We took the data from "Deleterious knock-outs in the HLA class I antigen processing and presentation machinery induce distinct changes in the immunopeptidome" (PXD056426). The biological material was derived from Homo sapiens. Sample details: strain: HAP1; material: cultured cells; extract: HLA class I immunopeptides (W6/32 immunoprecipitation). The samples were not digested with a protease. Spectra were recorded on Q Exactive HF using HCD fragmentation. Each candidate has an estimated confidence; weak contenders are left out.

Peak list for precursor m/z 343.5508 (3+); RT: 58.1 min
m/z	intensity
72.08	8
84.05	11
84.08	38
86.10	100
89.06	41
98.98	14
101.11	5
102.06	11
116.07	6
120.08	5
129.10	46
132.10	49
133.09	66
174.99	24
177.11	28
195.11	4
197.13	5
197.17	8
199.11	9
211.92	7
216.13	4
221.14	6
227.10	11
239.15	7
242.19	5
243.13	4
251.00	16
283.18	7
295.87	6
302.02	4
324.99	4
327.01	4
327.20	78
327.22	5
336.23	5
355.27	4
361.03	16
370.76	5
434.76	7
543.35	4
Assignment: KLIKTSPEL (toss-up); alternatively KLLSKTPEL (long shot); alternatively KILNILDSI (long shot)
Another sequence also explains some of the peaks.
Neutral mass: 1027.631 Da
Assigned peaks, taking the likeliest candidate: 86.10 (Imm-L/I); 132.10 (y1+); 84.08 (Imm-K-NH3); 84.05 (Imm-E-H2O); 102.06 (Imm-E); 242.19 (b2+); 327.22 (b6-H2O++); 336.23 (b6++); 101.11 (a1+); 355.27 (b3+); 243.13 (y2-H2O+)